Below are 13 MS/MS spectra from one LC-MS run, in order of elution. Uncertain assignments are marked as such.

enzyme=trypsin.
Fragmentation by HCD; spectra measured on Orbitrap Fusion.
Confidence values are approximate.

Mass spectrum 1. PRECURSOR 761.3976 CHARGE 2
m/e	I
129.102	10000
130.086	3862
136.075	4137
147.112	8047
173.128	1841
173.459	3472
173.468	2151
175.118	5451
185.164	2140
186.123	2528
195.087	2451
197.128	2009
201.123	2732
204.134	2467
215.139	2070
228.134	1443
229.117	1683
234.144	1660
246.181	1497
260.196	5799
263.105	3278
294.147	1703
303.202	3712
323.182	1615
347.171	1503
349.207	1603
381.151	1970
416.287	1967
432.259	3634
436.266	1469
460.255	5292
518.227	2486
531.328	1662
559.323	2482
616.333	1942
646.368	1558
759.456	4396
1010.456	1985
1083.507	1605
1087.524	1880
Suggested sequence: KGHIDIYESTDLK isolated at M+3 (prob. 80%); or something else (prob. 20%)
Peak annotations: 129.10 y1-H2O+ | 130.09 y1-NH3+ | 136.08 immonium Y | 147.11 y1+ | 186.12 b2+ | 260.20 y2+ | 323.18 b3+ | 436.27 b4+ | 646.37 b6-H2O+

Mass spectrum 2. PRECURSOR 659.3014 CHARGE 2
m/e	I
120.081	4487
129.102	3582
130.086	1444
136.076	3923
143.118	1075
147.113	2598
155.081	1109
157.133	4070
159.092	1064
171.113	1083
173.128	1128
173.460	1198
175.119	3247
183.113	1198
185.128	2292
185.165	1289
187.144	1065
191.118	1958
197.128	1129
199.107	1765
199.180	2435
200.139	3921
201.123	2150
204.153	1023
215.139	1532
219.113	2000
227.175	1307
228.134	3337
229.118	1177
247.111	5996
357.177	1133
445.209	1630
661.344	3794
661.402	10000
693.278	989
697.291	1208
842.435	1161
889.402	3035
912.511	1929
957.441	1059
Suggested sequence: ALEDPSGEWGD[+14.0157]K (prob. 25%); or ALEDPSGE[+14.0157]WGDK (prob. 15%); or something else (prob. 60%)
Peak annotations for the leading candidate: 129.10 y1-H2O+ | 130.09 y1-NH3+ | 147.11 y1+ | 157.13 a2+ | 159.09 immonium W | 185.13 b2+ | 445.21 y8++ | 889.40 y8+

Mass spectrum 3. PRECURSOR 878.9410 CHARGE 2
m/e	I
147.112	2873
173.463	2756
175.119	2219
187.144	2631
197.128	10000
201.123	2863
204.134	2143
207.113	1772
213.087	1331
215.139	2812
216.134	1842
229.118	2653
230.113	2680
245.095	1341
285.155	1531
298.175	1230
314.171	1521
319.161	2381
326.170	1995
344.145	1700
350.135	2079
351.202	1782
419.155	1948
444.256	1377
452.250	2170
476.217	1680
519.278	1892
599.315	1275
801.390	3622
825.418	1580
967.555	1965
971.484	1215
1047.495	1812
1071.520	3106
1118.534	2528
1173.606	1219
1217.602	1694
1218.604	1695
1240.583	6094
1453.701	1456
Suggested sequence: EVVEDIGGGVPGDHTFK isolated at M+1 (prob. 50%); or something else (prob. 50%)
Peak annotations: 147.11 y1+ | 201.12 a2+ | 229.12 b2+ | 801.39 y7+ | 1071.52 y11+

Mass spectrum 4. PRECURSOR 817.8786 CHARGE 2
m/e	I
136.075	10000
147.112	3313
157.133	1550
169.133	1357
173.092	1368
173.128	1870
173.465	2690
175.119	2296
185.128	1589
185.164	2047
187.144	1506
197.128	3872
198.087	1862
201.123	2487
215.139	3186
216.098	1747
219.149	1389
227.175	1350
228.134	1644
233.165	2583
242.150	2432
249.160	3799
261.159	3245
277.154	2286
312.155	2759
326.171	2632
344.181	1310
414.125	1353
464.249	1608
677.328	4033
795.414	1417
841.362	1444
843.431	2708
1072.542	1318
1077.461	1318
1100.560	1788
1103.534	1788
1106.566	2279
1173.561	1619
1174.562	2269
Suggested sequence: no confident match

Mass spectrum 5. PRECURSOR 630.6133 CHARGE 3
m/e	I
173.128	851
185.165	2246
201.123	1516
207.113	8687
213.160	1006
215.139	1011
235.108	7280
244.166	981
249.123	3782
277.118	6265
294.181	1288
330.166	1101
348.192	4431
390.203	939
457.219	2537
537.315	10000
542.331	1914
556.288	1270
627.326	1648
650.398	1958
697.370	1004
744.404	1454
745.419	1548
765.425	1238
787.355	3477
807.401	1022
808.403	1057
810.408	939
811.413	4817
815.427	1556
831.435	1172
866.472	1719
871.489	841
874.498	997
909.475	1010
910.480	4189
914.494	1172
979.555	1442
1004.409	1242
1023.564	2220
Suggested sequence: HYGVPYDN[+0.9840]GVC[+57.0215]AAFYR (prob. 85%); or something else (prob. 15%)
Modified residues: deamidation on N8 and carbamidomethylation on C11; Formula: C86H116N22O25S; Cleavages seen: 5 of 15
Peak annotations: 457.22 b4+ | 556.29 y4+ | 627.33 y5+ | 787.36 y6+ | 1004.41 b9+

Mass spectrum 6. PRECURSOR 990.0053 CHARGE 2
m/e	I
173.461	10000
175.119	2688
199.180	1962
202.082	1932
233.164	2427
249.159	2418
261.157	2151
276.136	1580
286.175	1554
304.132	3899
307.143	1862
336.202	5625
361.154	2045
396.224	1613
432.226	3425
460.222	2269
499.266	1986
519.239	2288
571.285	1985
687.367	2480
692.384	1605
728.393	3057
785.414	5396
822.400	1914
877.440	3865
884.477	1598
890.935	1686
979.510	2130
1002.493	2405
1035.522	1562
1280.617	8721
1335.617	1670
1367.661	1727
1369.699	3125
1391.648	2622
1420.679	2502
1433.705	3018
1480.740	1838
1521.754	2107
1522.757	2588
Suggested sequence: unknown

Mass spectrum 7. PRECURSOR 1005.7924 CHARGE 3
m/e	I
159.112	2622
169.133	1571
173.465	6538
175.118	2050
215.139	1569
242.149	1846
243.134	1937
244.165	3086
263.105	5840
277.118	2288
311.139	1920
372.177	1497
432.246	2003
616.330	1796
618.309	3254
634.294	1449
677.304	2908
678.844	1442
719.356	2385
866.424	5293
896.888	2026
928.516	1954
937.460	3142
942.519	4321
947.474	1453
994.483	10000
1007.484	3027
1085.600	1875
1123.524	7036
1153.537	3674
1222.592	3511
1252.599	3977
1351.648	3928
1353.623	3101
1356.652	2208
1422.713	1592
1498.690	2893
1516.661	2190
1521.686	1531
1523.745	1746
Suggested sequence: TAEGSNLHTGAENAYFEVEGAFTGETSPK isolated at M+1 (prob. 90%)
Modified residues: none; Formula: C130H192N34O49; Cleavages seen: 11 of 28
Peak annotations: 244.17 y2+ | 277.12 int FE | 311.14 int YF | 432.25 y4+ | 618.31 y6+ | 677.30 b14++ | 719.36 y7+ | 866.42 y8+ | 896.89 b17++ | 937.46 y9+ | 994.48 y10+ | 1123.52 y11+ | 1222.59 y12+ | 1498.69 y14+ | 1516.66 b15+

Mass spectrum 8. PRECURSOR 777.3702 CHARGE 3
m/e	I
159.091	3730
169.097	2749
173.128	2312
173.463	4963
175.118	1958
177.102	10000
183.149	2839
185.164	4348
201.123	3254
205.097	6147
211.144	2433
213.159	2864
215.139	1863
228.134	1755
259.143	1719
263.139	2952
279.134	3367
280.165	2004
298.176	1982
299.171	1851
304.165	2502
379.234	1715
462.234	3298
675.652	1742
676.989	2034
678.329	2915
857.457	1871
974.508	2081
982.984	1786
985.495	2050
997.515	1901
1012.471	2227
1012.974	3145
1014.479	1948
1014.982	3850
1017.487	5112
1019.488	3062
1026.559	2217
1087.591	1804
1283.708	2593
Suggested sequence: unidentified

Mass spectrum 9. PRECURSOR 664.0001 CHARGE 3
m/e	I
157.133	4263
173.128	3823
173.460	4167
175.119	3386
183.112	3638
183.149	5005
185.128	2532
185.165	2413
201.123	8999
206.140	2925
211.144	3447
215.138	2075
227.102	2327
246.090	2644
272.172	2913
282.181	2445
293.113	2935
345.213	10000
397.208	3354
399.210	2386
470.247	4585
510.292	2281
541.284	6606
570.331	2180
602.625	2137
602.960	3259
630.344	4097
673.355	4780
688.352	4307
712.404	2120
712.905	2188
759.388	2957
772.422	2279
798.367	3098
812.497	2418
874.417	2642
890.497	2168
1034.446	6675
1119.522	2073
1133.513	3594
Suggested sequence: LAPLADLYVC[+57.0215]DAFAAAH[+15.9949]R (prob. 75%); or something else (prob. 25%)
Peak annotations: 157.13 a2+ | 175.12 y1+ | 185.13 b2+ | 282.18 b3+ | 397.21 int PLAD | 399.21 y3+ | 470.25 y4+ | 510.29 int PLADL | 541.28 y5+ | 602.63 y16+++ | 602.96 y16+++ isotope | 673.36 int PLADLY | 688.35 y6+ | 759.39 y7+ | 798.37 y14++ | 874.42 y8+ | 1034.45 y9+ | 1133.51 y10+

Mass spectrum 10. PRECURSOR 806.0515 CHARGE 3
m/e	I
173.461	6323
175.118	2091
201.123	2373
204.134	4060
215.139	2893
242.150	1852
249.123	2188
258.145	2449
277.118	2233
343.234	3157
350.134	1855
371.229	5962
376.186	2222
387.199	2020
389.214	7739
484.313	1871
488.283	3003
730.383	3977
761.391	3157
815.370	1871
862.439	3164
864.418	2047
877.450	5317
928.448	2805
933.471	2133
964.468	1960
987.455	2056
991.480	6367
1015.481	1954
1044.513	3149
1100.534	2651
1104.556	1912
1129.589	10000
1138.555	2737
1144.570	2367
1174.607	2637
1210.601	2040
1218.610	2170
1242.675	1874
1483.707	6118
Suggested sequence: LYHANDTISFDNFFNQVGQGK isolated at M+1 (prob. 90%)
Modified residues: none; Formula: C109H155N29O34; Cleavages seen: 9 of 20
Peak annotations: 204.13 y2+ | 350.13 int SFD | 389.21 y4+ | 488.28 y5+ | 730.38 y7+ | 815.37 b7+ | 877.45 y8+ | 928.45 b8+ | 1015.48 b9+ | 1138.56 y10+

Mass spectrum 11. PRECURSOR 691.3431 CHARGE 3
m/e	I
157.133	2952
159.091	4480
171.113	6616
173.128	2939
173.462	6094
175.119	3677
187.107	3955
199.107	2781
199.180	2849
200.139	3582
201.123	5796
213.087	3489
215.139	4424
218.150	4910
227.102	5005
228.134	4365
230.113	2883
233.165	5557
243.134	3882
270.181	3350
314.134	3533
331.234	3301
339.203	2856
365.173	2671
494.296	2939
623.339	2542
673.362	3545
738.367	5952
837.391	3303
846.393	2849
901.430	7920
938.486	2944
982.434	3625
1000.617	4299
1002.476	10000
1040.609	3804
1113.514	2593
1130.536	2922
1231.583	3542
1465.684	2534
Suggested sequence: FLGDSVVLANADDYEEALK isolated at M+3 (prob. 55%); or something else (prob. 45%)
Peak annotations: 233.17 a2+ | 331.23 y3+ | 982.43 y8+

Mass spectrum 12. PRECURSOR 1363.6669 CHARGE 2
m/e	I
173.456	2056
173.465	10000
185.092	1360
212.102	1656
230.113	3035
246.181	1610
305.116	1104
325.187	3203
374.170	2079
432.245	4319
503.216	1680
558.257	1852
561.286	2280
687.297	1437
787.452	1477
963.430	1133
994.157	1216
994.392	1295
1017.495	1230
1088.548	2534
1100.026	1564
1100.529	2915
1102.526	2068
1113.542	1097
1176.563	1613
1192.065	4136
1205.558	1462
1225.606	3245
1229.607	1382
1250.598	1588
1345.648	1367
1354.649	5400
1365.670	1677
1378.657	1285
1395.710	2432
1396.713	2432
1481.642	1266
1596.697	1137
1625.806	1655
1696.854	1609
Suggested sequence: QTLPSPFEEATEGLHEGDIIEGEVK isolated at M+1 (prob. 99%)
Modified residues: none; Formula: C119H185N29O44; Cleavages seen: 12 of 24
Peak annotations: 185.09 int PS | 212.10 b2-H2O+ | 230.11 b2+ | 246.18 y2+ | 325.19 b3-H2O+ | 374.17 int PFE | 432.25 y4+ | 503.22 int PFEE | 558.26 int PSPFE | 561.29 y5+ | 687.30 int PSPFEE | 787.45 y7+ | 1088.55 y10+ | 1100.03 y20++ | 1100.53 b10+ | 1192.07 y22++ | 1225.61 y11+ | 1354.65 precursor-NH3++ | 1395.71 y13+ | 1396.71 y13+ isotope | 1625.81 y15+ | 1696.85 y16+

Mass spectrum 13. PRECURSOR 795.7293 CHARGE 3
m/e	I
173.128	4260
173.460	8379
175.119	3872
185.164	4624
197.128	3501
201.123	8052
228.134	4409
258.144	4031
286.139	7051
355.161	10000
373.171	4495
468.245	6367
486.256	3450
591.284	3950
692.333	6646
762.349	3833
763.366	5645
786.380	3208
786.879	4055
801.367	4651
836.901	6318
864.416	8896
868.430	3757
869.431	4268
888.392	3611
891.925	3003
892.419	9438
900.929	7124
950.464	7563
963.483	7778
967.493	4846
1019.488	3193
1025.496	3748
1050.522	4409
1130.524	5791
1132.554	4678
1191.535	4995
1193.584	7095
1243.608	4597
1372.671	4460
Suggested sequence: SGIN[+0.9840]LVQTAEGSLTEVHDMLNR (prob. 90%)
Modified residues: deamidation on N4; Formula: C99H165N29O37S; Cleavages seen: 8 of 21
Peak annotations: 175.12 y1+ | 258.14 b3+ | 286.14 int GIN[+0.9840] | 355.16 b4-H2O+ | 373.17 b4+ | 468.25 b5-H2O+ | 486.26 b5+ | 786.38 y14++ | 786.88 y14++ isotope | 836.90 y15++ | 869.43 b17++ | 891.93 y16-H2O++ | 892.42 y16-NH3++ | 900.93 y16++ | 950.46 y17++